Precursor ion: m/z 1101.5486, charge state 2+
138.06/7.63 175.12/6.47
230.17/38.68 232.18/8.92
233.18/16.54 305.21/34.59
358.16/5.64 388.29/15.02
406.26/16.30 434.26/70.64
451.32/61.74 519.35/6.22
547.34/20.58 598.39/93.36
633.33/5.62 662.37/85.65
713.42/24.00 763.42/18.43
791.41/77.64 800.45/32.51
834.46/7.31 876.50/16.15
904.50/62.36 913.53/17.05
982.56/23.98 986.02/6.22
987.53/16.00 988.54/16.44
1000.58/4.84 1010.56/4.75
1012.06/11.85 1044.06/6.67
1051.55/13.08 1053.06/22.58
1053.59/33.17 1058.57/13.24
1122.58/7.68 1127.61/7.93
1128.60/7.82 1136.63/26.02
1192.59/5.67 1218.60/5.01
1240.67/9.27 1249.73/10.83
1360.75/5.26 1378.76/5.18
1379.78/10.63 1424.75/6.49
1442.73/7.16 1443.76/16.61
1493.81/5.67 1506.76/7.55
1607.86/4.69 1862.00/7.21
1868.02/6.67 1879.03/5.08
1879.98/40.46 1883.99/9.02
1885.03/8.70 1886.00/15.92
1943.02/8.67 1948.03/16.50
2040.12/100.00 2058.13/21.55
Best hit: [+304.2071]-ELDELM[+15.9949]AS[+79.9663]LSDFK[+304.2071], probability 99%
Calculated mass: 2201.0824 Da
Precursor error: +0.1 ppm
Bonds covered: 10 of 12
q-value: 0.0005
Taxon: Homo sapiens
Neutral mass: 2201.083 Da
Ions assigned:
138.06/7.63[unassigned] 175.12/6.47[unassigned]
230.17/38.68[unassigned] 232.18/8.92[unassigned]
233.18/16.54[unassigned] 305.21/34.59[intact tag]
358.16/5.64[internal-LDE] 388.29/15.02[unassigned]
406.26/16.30[a1] 434.26/70.64[b1]
451.32/61.74[y1] 519.35/6.22[a2]
547.34/20.58[b2] 598.39/93.36[y2]
633.33/5.62[unassigned] 662.37/85.65[b3]
713.42/24.00[y3] 763.42/18.43[a4]
791.41/77.64[b4] 800.45/32.51[y4]
834.46/7.31[unassigned] 876.50/16.15[a5]
904.50/62.36[b5] 913.53/17.05[y5]
982.56/23.98[y6-H3PO4] 986.02/6.22[unassigned]
987.53/16.00[b6-CH4SO] 988.54/16.44[b6-CH4SO 13C]
1000.58/4.84[unassigned] 1010.56/4.75[unassigned]
1012.06/11.85[unassigned] 1044.06/6.67[unassigned]
1051.55/13.08[unassigned] 1053.06/22.58[unassigned]
1053.59/33.17[y7-H3PO4] 1058.57/13.24[b7-CH4SO]
1122.58/7.68[unassigned] 1127.61/7.93[unassigned]
1128.60/7.82[unassigned] 1136.63/26.02[unassigned]
1192.59/5.67[unassigned] 1218.60/5.01[unassigned]
1240.67/9.27[unassigned] 1249.73/10.83[unassigned]
1360.75/5.26[unassigned] 1378.76/5.18[unassigned]
1379.78/10.63[unassigned] 1424.75/6.49[unassigned]
1442.73/7.16[unassigned] 1443.76/16.61[unassigned]
1493.81/5.67[unassigned] 1506.76/7.55[unassigned]
1607.86/4.69[unassigned] 1862.00/7.21[unassigned]
1868.02/6.67[unassigned] 1879.03/5.08[unassigned]
1879.98/40.46[unassigned] 1883.99/9.02[unassigned]
1885.03/8.70[unassigned] 1886.00/15.92[unassigned]
1943.02/8.67[unassigned] 1948.03/16.50[unassigned]
2040.12/100.00[unassigned] 2058.13/21.55[unassigned]

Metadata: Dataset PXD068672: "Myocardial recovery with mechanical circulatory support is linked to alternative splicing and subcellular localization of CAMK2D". Biological source: Homo sapiens. SP3 digestion with Lys-C/trypsin, serial TiO2 then Fe-NTA phosphopeptide enrichment, TMTpro labelling, high-pH reversed-phase fractionation into 12 fractions, nanoLC C18 on Q Exactive HF-X, MS2 by HCD. The proteins underwent trypsin digestion. Spectra from Q Exactive HF-X. Processing: isotope clusters collapsed and converted to charge 1; other peaks left as measured.